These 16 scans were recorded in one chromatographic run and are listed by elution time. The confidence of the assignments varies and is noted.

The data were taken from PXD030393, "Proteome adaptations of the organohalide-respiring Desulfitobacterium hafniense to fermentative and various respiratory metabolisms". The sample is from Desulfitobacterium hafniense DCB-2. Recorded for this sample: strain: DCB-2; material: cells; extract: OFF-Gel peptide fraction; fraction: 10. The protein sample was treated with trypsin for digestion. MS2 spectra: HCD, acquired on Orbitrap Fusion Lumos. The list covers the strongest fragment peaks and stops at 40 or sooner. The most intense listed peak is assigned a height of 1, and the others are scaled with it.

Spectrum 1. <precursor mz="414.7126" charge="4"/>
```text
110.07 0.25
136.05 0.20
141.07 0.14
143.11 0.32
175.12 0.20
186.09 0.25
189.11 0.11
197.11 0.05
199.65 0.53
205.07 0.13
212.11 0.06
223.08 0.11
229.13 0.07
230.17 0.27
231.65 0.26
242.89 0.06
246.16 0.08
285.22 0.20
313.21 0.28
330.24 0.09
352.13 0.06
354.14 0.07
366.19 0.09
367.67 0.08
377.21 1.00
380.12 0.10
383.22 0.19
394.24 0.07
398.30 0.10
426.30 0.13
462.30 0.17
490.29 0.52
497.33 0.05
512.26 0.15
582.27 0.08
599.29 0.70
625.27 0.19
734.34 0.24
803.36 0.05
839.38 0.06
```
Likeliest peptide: [TMT6plex]-M[Oxidation]IAGGAASH[Oxidation]SEHAR (medium)
Assignments:
```text
110.07 0.25 Imm-H
136.05 0.20 n/a
141.07 0.14 n/a
143.11 0.32 n/a
175.12 0.20 y1+
186.09 0.25 int AGG
189.11 0.11 n/a
197.11 0.05 n/a
199.65 0.53 n/a
205.07 0.13 n/a
212.11 0.06 n/a
223.08 0.11 n/a
229.13 0.07 y2-NH3+
230.17 0.27 intact tag
231.65 0.26 n/a
242.89 0.06 n/a
246.16 0.08 y2+
285.22 0.20 n/a
313.21 0.28 n/a
330.24 0.09 n/a
352.13 0.06 n/a
354.14 0.07 int SEH
366.19 0.09 y3-NH3+
367.67 0.08 y6-H2O++
377.21 1.00 b1+
380.12 0.10 n/a
383.22 0.19 y3+
394.24 0.07 n/a
398.30 0.10 n/a
426.30 0.13 b2-CH4SO+
462.30 0.17 a2+
490.29 0.52 b2+
497.33 0.05 b3-CH4SO+
512.26 0.15 y4+
582.27 0.08 y5-NH3+
599.29 0.70 y5+
625.27 0.19 n/a
734.34 0.24 y6-H2O+
803.36 0.05 n/a
839.38 0.06 y7+
```

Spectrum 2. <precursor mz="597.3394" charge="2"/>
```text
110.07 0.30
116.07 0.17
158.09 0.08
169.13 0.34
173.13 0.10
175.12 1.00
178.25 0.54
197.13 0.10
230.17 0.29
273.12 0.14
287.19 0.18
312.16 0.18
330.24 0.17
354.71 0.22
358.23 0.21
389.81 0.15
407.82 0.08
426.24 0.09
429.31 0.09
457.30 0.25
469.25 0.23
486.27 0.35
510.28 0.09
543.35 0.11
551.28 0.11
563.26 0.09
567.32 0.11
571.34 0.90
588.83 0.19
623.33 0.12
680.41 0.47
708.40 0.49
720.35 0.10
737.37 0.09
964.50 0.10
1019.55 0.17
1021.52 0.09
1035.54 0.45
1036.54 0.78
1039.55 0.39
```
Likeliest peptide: [TMT6plex]-GAVNHPVDR (high)
Backbone bonds with an ion: 6 of 8
Cleavage: one end was not made by the enzyme
Assignments:
```text
110.07 0.30 Imm-H
116.07 0.17 n/a
158.09 0.08 y1-NH3+
169.13 0.34 int PV-CO
173.13 0.10 n/a
175.12 1.00 y1+
178.25 0.54 n/a
197.13 0.10 int PV
230.17 0.29 intact tag
273.12 0.14 y2-NH3+
287.19 0.18 b1+
312.16 0.18 int PVD
330.24 0.17 a2+
354.71 0.22 b5++
358.23 0.21 b2+
389.81 0.15 n/a
407.82 0.08 n/a
426.24 0.09 n/a
429.31 0.09 a3+
457.30 0.25 b3+
469.25 0.23 y4-NH3+
486.27 0.35 y4+
510.28 0.09 b8++
543.35 0.11 a4+
551.28 0.11 n/a
563.26 0.09 n/a
567.32 0.11 n/a
571.34 0.90 b4+
588.83 0.19 precursor-NH3++
623.33 0.12 y5+
680.41 0.47 a5+
708.40 0.49 b5+
720.35 0.10 y6-NH3+
737.37 0.09 y6+
964.50 0.10 n/a
1019.55 0.17 b8+
1021.52 0.09 n/a
1035.54 0.45 n/a
1036.54 0.78 n/a
1039.55 0.39 n/a
```

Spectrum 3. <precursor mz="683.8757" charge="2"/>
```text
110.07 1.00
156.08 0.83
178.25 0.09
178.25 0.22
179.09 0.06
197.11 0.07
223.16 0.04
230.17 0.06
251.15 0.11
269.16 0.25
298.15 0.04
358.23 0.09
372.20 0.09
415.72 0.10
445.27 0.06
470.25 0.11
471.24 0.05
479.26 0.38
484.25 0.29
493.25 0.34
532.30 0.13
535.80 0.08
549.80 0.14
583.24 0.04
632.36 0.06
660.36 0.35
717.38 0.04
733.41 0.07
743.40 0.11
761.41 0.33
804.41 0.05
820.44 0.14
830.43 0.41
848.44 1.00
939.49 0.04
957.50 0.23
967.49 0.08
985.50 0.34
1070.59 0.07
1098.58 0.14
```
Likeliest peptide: [TMT6plex]-QSSQTSHLIH (high)
Backbone bonds with an ion: 9 of 9
Cleavage: one end was not made by the enzyme
Assignments:
```text
110.07 1.00 Imm-H
156.08 0.83 y1+
178.25 0.09 n/a
178.25 0.22 n/a
179.09 0.06 n/a
197.11 0.07 n/a
223.16 0.04 n/a
230.17 0.06 intact tag
251.15 0.11 y2-H2O+
269.16 0.25 y2+
298.15 0.04 n/a
358.23 0.09 b1+
372.20 0.09 n/a
415.72 0.10 n/a
445.27 0.06 b2+
470.25 0.11 n/a
471.24 0.05 n/a
479.26 0.38 n/a
484.25 0.29 b7-H2O++
493.25 0.34 b7++
532.30 0.13 b3+
535.80 0.08 n/a
549.80 0.14 b8++
583.24 0.04 n/a
632.36 0.06 a4+
660.36 0.35 b4+
717.38 0.04 n/a
733.41 0.07 a5+
743.40 0.11 b5-H2O+
761.41 0.33 b5+
804.41 0.05 n/a
820.44 0.14 a6+
830.43 0.41 b6-H2O+
848.44 1.00 b6+
939.49 0.04 n/a
957.50 0.23 a7+
967.49 0.08 b7-H2O+
985.50 0.34 b7+
1070.59 0.07 a8+
1098.58 0.14 b8+
```

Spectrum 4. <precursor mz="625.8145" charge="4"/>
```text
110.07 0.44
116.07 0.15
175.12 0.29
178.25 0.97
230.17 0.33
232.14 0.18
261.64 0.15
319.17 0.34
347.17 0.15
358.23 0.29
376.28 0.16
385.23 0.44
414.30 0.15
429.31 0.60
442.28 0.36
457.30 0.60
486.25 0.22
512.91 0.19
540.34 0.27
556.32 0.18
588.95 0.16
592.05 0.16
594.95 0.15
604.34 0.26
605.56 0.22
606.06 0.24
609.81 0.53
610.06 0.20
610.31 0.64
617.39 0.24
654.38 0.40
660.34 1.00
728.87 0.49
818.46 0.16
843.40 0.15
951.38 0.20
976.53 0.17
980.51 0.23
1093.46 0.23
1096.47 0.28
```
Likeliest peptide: [TMT6plex]-GAVM[Oxidation]NPNDHP[Oxidation]HGGGEGRNPIGR (very low); or [TMT6plex]-GAVM[Oxidation]NPNDHPH[Oxidation]GGGEGRNPIGR (very low)
The peaks do not settle the modification site.
Assignments (first sequence):
```text
110.07 0.44 Imm-H
116.07 0.15 n/a
175.12 0.29 y1+
178.25 0.97 n/a
230.17 0.33 intact tag
232.14 0.18 y2+
261.64 0.15 n/a
319.17 0.34 y9+++
347.17 0.15 n/a
358.23 0.29 b2+
376.28 0.16 n/a
385.23 0.44 y7++
414.30 0.15 n/a
429.31 0.60 a3+
442.28 0.36 y4+
457.30 0.60 b3+
486.25 0.22 y14+++
512.91 0.19 n/a
540.34 0.27 b4-CH4SO+
556.32 0.18 y5+
588.95 0.16 n/a
592.05 0.16 n/a
594.95 0.15 y17+++
604.34 0.26 b4+
605.56 0.22 n/a
606.06 0.24 n/a
609.81 0.53 precursor-CH4SO++++
610.06 0.20 precursor-CH4SO++++ isotope
610.31 0.64 n/a
617.39 0.24 n/a
654.38 0.40 b5-CH4SO+
660.34 1.00 y13++
728.87 0.49 y14++
818.46 0.16 n/a
843.40 0.15 y16++
951.38 0.20 n/a
976.53 0.17 n/a
980.51 0.23 b8-CH4SO+
1093.46 0.23 n/a
1096.47 0.28 n/a
```

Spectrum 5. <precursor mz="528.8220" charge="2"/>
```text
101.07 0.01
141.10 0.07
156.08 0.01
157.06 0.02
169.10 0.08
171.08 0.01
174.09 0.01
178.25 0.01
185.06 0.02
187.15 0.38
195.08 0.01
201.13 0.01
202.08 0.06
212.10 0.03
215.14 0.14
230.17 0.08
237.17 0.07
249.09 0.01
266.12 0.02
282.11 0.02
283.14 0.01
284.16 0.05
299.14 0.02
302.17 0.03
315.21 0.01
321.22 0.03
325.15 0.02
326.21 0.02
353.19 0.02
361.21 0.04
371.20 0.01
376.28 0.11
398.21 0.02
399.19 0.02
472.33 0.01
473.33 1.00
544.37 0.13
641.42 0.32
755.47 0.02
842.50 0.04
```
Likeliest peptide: TLSNPAPK[TMT6plex] (high)
Backbone bonds with an ion: 6 of 7
Assignments:
```text
101.07 0.01 n/a
141.10 0.07 int PA-CO
156.08 0.01 n/a
157.06 0.02 n/a
169.10 0.08 int PA
171.08 0.01 n/a
174.09 0.01 int SN-CO
178.25 0.01 n/a
185.06 0.02 n/a
187.15 0.38 a2+
195.08 0.01 n/a
201.13 0.01 int LS
202.08 0.06 int SN
212.10 0.03 int NP
215.14 0.14 b2+
230.17 0.08 intact tag
237.17 0.07 n/a
249.09 0.01 n/a
266.12 0.02 n/a
282.11 0.02 n/a
283.14 0.01 int NPA
284.16 0.05 b3-H2O+
299.14 0.02 int SNP
302.17 0.03 b3+
315.21 0.01 n/a
321.22 0.03 y4++
325.15 0.02 n/a
326.21 0.02 n/a
353.19 0.02 n/a
361.21 0.04 n/a
371.20 0.01 n/a
376.28 0.11 y1+
398.21 0.02 b4-H2O+
399.19 0.02 b4-NH3+
472.33 0.01 n/a
473.33 1.00 y2+
544.37 0.13 y3+
641.42 0.32 y4+
755.47 0.02 y5+
842.50 0.04 y6+
```

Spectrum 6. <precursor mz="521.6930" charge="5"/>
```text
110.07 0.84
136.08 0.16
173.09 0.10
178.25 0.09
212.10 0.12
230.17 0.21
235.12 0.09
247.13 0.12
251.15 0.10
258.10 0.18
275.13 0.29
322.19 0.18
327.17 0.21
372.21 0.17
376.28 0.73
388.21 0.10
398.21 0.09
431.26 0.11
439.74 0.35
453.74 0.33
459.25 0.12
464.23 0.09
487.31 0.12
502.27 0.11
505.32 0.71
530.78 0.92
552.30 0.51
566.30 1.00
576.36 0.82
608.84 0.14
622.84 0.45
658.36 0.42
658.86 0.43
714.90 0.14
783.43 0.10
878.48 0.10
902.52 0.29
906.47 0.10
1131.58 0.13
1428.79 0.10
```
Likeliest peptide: [TMT6plex]-RDQNYPGAIAIHHP[Oxidation]NVAEK[TMT6plex] (medium)
Assignments:
```text
110.07 0.84 Imm-H
136.08 0.16 Imm-Y
173.09 0.10 n/a
178.25 0.09 n/a
212.10 0.12 n/a
230.17 0.21 intact tag
235.12 0.09 n/a
247.13 0.12 int HH-CO
251.15 0.10 b2++
258.10 0.18 n/a
275.13 0.29 int HH
322.19 0.18 int AIH
327.17 0.21 int P[Oxidation]NV
372.21 0.17 b4++
376.28 0.73 y1+
388.21 0.10 int IHH
398.21 0.09 int P[Oxidation]NVA
431.26 0.11 n/a
439.74 0.35 n/a
453.74 0.33 b5++
459.25 0.12 int AIHH
464.23 0.09 int HP[Oxidation]NV
487.31 0.12 y2-H2O+
502.27 0.11 b6++
505.32 0.71 y2+
530.78 0.92 b7++
552.30 0.51 n/a
566.30 1.00 b8++
576.36 0.82 y3+
608.84 0.14 n/a
622.84 0.45 b9++
658.36 0.42 b10++
658.86 0.43 b10++ isotope
714.90 0.14 b11++
783.43 0.10 b12++
878.48 0.10 a5+
902.52 0.29 y6+
906.47 0.10 b5+
1131.58 0.13 b8+
1428.79 0.10 b11+
```

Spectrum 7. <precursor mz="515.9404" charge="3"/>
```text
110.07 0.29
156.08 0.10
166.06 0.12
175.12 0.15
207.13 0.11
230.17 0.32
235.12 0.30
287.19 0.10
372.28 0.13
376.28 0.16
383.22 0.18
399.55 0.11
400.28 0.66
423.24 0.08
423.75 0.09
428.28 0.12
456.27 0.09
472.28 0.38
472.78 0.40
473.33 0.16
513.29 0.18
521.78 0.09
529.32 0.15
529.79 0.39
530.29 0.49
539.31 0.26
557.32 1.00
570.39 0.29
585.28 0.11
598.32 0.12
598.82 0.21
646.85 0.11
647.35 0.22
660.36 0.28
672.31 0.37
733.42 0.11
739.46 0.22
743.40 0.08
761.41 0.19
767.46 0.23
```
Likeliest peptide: [TMT6plex]-GIPM[Dioxidation]TLSSDAHR (medium)
Assignments:
```text
110.07 0.29 Imm-H
156.08 0.10 n/a
166.06 0.12 n/a
175.12 0.15 y1+
207.13 0.11 n/a
230.17 0.32 intact tag
235.12 0.30 n/a
287.19 0.10 b1+
372.28 0.13 a2+
376.28 0.16 n/a
383.22 0.18 y3+
399.55 0.11 n/a
400.28 0.66 b2+
423.24 0.08 n/a
423.75 0.09 n/a
428.28 0.12 n/a
456.27 0.09 n/a
472.28 0.38 n/a
472.78 0.40 n/a
473.33 0.16 n/a
513.29 0.18 n/a
521.78 0.09 n/a
529.32 0.15 n/a
529.79 0.39 n/a
530.29 0.49 n/a
539.31 0.26 n/a
557.32 1.00 n/a
570.39 0.29 n/a
585.28 0.11 y5+
598.32 0.12 n/a
598.82 0.21 n/a
646.85 0.11 n/a
647.35 0.22 n/a
660.36 0.28 b4+
672.31 0.37 y6+
733.42 0.11 a5+
739.46 0.22 n/a
743.40 0.08 b5-H2O+
761.41 0.19 b5+
767.46 0.23 n/a
```

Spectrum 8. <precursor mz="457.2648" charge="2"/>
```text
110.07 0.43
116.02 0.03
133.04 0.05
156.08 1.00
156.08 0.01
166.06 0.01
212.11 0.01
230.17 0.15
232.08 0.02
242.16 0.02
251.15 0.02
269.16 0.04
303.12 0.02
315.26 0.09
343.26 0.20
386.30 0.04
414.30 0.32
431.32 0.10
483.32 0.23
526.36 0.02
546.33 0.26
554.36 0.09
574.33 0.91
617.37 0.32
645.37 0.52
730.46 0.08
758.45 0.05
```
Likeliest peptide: no peptide assigned

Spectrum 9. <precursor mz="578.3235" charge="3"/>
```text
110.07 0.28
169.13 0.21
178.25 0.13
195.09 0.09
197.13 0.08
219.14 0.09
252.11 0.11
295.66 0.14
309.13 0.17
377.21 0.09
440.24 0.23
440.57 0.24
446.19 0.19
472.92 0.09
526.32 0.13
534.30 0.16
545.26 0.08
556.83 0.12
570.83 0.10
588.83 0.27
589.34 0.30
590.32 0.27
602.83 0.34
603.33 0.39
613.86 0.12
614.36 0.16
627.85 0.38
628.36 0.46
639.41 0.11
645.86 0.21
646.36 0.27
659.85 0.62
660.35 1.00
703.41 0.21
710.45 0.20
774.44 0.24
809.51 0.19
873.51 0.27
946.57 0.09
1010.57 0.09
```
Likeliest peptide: [TMT6plex]-M[Oxidation]VNIAVHGHNPVLS (high)
Backbone bonds with an ion: 10 of 13
Cleavage: one end was not made by the enzyme
Assignments:
```text
110.07 0.28 Imm-H
169.13 0.21 n/a
178.25 0.13 n/a
195.09 0.09 n/a
197.13 0.08 n/a
219.14 0.09 y2+
252.11 0.11 n/a
295.66 0.14 n/a
309.13 0.17 int GHN
377.21 0.09 b1+
440.24 0.23 n/a
440.57 0.24 n/a
446.19 0.19 int HGHN
472.92 0.09 n/a
526.32 0.13 b3-CH4SO+
534.30 0.16 b8++
545.26 0.08 n/a
556.83 0.12 n/a
570.83 0.10 n/a
588.83 0.27 n/a
589.34 0.30 n/a
590.32 0.27 b3+
602.83 0.34 b9++
603.33 0.39 b9++ isotope
613.86 0.12 n/a
614.36 0.16 n/a
627.85 0.38 n/a
628.36 0.46 n/a
639.41 0.11 b4-CH4SO+
645.86 0.21 n/a
646.36 0.27 n/a
659.85 0.62 b10++
660.35 1.00 b10++ isotope
703.41 0.21 b4+
710.45 0.20 b5-CH4SO+
774.44 0.24 b5+
809.51 0.19 b6-CH4SO+
873.51 0.27 b6+
946.57 0.09 b7-CH4SO+
1010.57 0.09 b7+
```

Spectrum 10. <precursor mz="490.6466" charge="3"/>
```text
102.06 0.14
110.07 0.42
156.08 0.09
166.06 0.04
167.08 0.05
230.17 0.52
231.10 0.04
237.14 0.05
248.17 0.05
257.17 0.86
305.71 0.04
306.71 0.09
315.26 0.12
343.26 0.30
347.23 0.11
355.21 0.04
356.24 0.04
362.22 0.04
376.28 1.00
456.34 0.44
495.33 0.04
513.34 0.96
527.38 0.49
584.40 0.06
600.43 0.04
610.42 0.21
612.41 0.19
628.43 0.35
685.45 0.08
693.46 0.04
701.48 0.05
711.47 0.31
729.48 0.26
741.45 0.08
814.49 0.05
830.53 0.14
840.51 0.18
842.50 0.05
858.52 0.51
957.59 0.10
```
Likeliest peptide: [TMT6plex]-ILATTEVHK[TMT6plex] (high)
Backbone bonds with an ion: 8 of 8
Cleavage: one end was not made by the enzyme
Assignments:
```text
102.06 0.14 Imm-E
110.07 0.42 Imm-H
156.08 0.09 n/a
166.06 0.04 n/a
167.08 0.05 n/a
230.17 0.52 intact tag
231.10 0.04 int TE
237.14 0.05 int VH
248.17 0.05 n/a
257.17 0.86 y2++
305.71 0.04 n/a
306.71 0.09 y3++
315.26 0.12 a1+
343.26 0.30 b1+
347.23 0.11 n/a
355.21 0.04 n/a
356.24 0.04 n/a
362.22 0.04 y4-H2O++
376.28 1.00 y1+
456.34 0.44 b2+
495.33 0.04 y2-H2O+
513.34 0.96 y2+
527.38 0.49 b3+
584.40 0.06 n/a
600.43 0.04 a4+
610.42 0.21 b4-H2O+
612.41 0.19 y3+
628.43 0.35 b4+
685.45 0.08 n/a
693.46 0.04 n/a
701.48 0.05 a5+
711.47 0.31 b5-H2O+
729.48 0.26 b5+
741.45 0.08 y4+
814.49 0.05 n/a
830.53 0.14 a6+
840.51 0.18 b6-H2O+
842.50 0.05 y5+
858.52 0.51 b6+
957.59 0.10 b7+
```

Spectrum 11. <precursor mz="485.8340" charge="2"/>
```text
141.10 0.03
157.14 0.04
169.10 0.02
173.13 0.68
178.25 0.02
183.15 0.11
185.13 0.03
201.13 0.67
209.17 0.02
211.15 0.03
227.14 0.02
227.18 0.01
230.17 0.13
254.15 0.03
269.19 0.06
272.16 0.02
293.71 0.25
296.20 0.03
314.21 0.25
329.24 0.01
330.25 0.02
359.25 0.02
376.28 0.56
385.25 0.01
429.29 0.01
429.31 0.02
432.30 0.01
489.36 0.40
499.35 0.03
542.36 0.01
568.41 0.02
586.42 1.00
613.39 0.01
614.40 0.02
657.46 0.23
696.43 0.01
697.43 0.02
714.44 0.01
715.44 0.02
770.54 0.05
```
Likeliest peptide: SLLAPLK[TMT6plex] (high)
Backbone bonds with an ion: 5 of 6
Assignments:
```text
141.10 0.03 int AP-CO
157.14 0.04 int LA-CO
169.10 0.02 int AP
173.13 0.68 a2+
178.25 0.02 n/a
183.15 0.11 int PL-CO
185.13 0.03 int LA
201.13 0.67 b2+
209.17 0.02 n/a
211.15 0.03 int PL
227.14 0.02 n/a
227.18 0.01 int LL
230.17 0.13 intact tag
254.15 0.03 n/a
269.19 0.06 n/a
272.16 0.02 n/a
293.71 0.25 n/a
296.20 0.03 b3-H2O+
314.21 0.25 b3+
329.24 0.01 n/a
330.25 0.02 n/a
359.25 0.02 y1-NH3+
376.28 0.56 y1+
385.25 0.01 b4+
429.29 0.01 n/a
429.31 0.02 n/a
432.30 0.01 n/a
489.36 0.40 y2+
499.35 0.03 n/a
542.36 0.01 n/a
568.41 0.02 y3-H2O+
586.42 1.00 y3+
613.39 0.01 n/a
614.40 0.02 n/a
657.46 0.23 y4+
696.43 0.01 n/a
697.43 0.02 n/a
714.44 0.01 n/a
715.44 0.02 n/a
770.54 0.05 y5+
```

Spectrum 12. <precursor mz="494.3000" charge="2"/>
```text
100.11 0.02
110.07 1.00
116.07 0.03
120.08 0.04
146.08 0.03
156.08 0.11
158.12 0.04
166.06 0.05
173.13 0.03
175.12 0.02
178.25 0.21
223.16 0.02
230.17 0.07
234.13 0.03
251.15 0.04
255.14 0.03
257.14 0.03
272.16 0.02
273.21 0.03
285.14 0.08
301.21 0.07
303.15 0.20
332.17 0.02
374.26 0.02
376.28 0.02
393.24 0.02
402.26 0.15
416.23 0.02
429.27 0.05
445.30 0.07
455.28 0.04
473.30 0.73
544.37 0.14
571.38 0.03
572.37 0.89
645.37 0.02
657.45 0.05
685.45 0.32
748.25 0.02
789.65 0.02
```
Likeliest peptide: [TMT6plex]-ATAVLHF (fairly high)
Backbone bonds with an ion: 5 of 6
Cleavage: one end was not made by the enzyme
Assignments:
```text
100.11 0.02 n/a
110.07 1.00 Imm-H
116.07 0.03 n/a
120.08 0.04 Imm-F
146.08 0.03 n/a
156.08 0.11 n/a
158.12 0.04 n/a
166.06 0.05 n/a
173.13 0.03 n/a
175.12 0.02 n/a
178.25 0.21 n/a
223.16 0.02 int LH-CO
230.17 0.07 intact tag
234.13 0.03 n/a
251.15 0.04 int LH
255.14 0.03 n/a
257.14 0.03 n/a
272.16 0.02 int TAV
273.21 0.03 a1+
285.14 0.08 y2-H2O+
301.21 0.07 b1+
303.15 0.20 y2+
332.17 0.02 n/a
374.26 0.02 a2+
376.28 0.02 n/a
393.24 0.02 n/a
402.26 0.15 b2+
416.23 0.02 y3+
429.27 0.05 n/a
445.30 0.07 a3+
455.28 0.04 b3-H2O+
473.30 0.73 b3+
544.37 0.14 a4+
571.38 0.03 n/a
572.37 0.89 b4+
645.37 0.02 n/a
657.45 0.05 a5+
685.45 0.32 b5+
748.25 0.02 n/a
789.65 0.02 n/a
```

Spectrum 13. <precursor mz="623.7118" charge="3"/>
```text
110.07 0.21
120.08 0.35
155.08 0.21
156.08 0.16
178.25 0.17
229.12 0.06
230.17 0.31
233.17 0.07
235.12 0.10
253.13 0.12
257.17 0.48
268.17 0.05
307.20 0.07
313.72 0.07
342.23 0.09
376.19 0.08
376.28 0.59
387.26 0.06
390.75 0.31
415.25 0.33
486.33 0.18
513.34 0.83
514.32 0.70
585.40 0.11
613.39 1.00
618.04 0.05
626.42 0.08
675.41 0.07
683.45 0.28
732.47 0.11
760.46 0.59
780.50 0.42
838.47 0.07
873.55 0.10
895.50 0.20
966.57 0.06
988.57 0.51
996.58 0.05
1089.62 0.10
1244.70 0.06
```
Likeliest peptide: [TMT6plex]-GQVVFLDTPGIHK[TMT6plex] (high)
Backbone bonds with an ion: 11 of 12
Assignments:
```text
110.07 0.21 Imm-H
120.08 0.35 Imm-F
155.08 0.21 int PG
156.08 0.16 n/a
178.25 0.17 n/a
229.12 0.06 int LD
230.17 0.31 intact tag
233.17 0.07 n/a
235.12 0.10 n/a
253.13 0.12 n/a
257.17 0.48 y2++
268.17 0.05 int PGI
307.20 0.07 n/a
313.72 0.07 y3++
342.23 0.09 y4++
376.19 0.08 int FLD
376.28 0.59 y1+
387.26 0.06 a2+
390.75 0.31 y5++
415.25 0.33 b2+
486.33 0.18 a3+
513.34 0.83 y2+
514.32 0.70 b3+
585.40 0.11 a4+
613.39 1.00 b4+
618.04 0.05 precursor-NH3+++
626.42 0.08 y3+
675.41 0.07 n/a
683.45 0.28 y4+
732.47 0.11 a5+
760.46 0.59 b5+
780.50 0.42 y5+
838.47 0.07 n/a
873.55 0.10 b6+
895.50 0.20 n/a
966.57 0.06 n/a
988.57 0.51 b7+
996.58 0.05 y7+
1089.62 0.10 b8+
1244.70 0.06 n/a
```

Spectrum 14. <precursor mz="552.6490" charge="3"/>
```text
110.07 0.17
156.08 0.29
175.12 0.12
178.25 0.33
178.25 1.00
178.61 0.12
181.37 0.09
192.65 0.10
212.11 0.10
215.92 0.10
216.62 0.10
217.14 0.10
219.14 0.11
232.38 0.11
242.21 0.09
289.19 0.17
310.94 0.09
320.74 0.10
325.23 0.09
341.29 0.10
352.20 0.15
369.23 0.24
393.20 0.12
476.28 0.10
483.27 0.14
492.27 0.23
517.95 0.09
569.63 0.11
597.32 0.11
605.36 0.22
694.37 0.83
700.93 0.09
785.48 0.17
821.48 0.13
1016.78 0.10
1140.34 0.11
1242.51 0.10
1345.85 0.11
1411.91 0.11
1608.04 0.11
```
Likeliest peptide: [TMT6plex]-M[Dioxidation]VIPFLPNNPPR (fairly high)
Backbone bonds with an ion: 8 of 11
Assignments:
```text
110.07 0.17 n/a
156.08 0.29 n/a
175.12 0.12 y1+
178.25 0.33 n/a
178.25 1.00 n/a
178.61 0.12 n/a
181.37 0.09 n/a
192.65 0.10 n/a
212.11 0.10 n/a
215.92 0.10 n/a
216.62 0.10 n/a
217.14 0.10 n/a
219.14 0.11 n/a
232.38 0.11 n/a
242.21 0.09 n/a
289.19 0.17 n/a
310.94 0.09 n/a
320.74 0.10 n/a
325.23 0.09 n/a
341.29 0.10 n/a
352.20 0.15 y3-NH3+
369.23 0.24 y3+
393.20 0.12 b1+
476.28 0.10 n/a
483.27 0.14 y4+
492.27 0.23 b2+
517.95 0.09 n/a
569.63 0.11 n/a
597.32 0.11 y5+
605.36 0.22 b3+
694.37 0.83 y6+
700.93 0.09 n/a
785.48 0.17 n/a
821.48 0.13 n/a
1016.78 0.10 n/a
1140.34 0.11 n/a
1242.51 0.10 n/a
1345.85 0.11 n/a
1411.91 0.11 n/a
1608.04 0.11 n/a
```

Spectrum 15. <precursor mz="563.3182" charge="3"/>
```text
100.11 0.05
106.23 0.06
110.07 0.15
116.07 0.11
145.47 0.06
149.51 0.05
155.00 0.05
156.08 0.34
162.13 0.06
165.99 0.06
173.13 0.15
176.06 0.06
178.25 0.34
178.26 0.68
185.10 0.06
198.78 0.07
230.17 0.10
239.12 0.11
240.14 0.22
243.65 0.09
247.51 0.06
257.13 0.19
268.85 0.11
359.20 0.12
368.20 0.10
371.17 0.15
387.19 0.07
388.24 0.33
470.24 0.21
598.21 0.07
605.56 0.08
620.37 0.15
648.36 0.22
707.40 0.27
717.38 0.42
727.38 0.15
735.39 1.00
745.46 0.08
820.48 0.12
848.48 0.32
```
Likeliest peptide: [TMT6plex]-TGPYSILGTVVNTH (high)
Backbone bonds with an ion: 9 of 13
Cleavage: one end was not made by the enzyme
Assignments:
```text
100.11 0.05 n/a
106.23 0.06 n/a
110.07 0.15 Imm-H
116.07 0.11 n/a
145.47 0.06 n/a
149.51 0.05 n/a
155.00 0.05 n/a
156.08 0.34 y1+
162.13 0.06 n/a
165.99 0.06 n/a
173.13 0.15 n/a
176.06 0.06 n/a
178.25 0.34 n/a
178.26 0.68 n/a
185.10 0.06 n/a
198.78 0.07 n/a
230.17 0.10 intact tag
239.12 0.11 y2-H2O+
240.14 0.22 n/a
243.65 0.09 n/a
247.51 0.06 n/a
257.13 0.19 y2+
268.85 0.11 n/a
359.20 0.12 n/a
368.20 0.10 n/a
371.17 0.15 y3+
387.19 0.07 n/a
388.24 0.33 b2+
470.24 0.21 y4+
598.21 0.07 n/a
605.56 0.08 n/a
620.37 0.15 a4+
648.36 0.22 b4+
707.40 0.27 a5+
717.38 0.42 b5-H2O+
727.38 0.15 y7+
735.39 1.00 b5+
745.46 0.08 n/a
820.48 0.12 a6+
848.48 0.32 b6+
```

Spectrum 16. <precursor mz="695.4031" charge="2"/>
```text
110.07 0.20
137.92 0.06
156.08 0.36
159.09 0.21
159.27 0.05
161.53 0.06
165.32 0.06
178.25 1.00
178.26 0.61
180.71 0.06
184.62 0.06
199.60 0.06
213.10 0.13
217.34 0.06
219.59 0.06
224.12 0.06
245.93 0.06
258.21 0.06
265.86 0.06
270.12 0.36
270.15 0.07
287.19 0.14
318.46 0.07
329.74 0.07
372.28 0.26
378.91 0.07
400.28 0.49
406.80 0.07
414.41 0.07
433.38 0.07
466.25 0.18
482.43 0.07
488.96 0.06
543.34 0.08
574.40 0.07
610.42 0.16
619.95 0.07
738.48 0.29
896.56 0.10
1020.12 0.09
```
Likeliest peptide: [TMT6plex]-GIPIQWPVGGH (high)
Backbone bonds with an ion: 8 of 10
Cleavage: one end was not made by the enzyme
Assignments:
```text
110.07 0.20 Imm-H
137.92 0.06 n/a
156.08 0.36 y1+
159.09 0.21 Imm-W
159.27 0.05 n/a
161.53 0.06 n/a
165.32 0.06 n/a
178.25 1.00 n/a
178.26 0.61 n/a
180.71 0.06 n/a
184.62 0.06 n/a
199.60 0.06 n/a
213.10 0.13 y2+
217.34 0.06 n/a
219.59 0.06 n/a
224.12 0.06 n/a
245.93 0.06 n/a
258.21 0.06 n/a
265.86 0.06 n/a
270.12 0.36 y3+
270.15 0.07 n/a
287.19 0.14 b1+
318.46 0.07 n/a
329.74 0.07 n/a
372.28 0.26 a2+
378.91 0.07 n/a
400.28 0.49 b2+
406.80 0.07 n/a
414.41 0.07 n/a
433.38 0.07 n/a
466.25 0.18 y5+
482.43 0.07 n/a
488.96 0.06 n/a
543.34 0.08 n/a
574.40 0.07 n/a
610.42 0.16 b4+
619.95 0.07 n/a
738.48 0.29 b5+
896.56 0.10 n/a
1020.12 0.09 n/a
```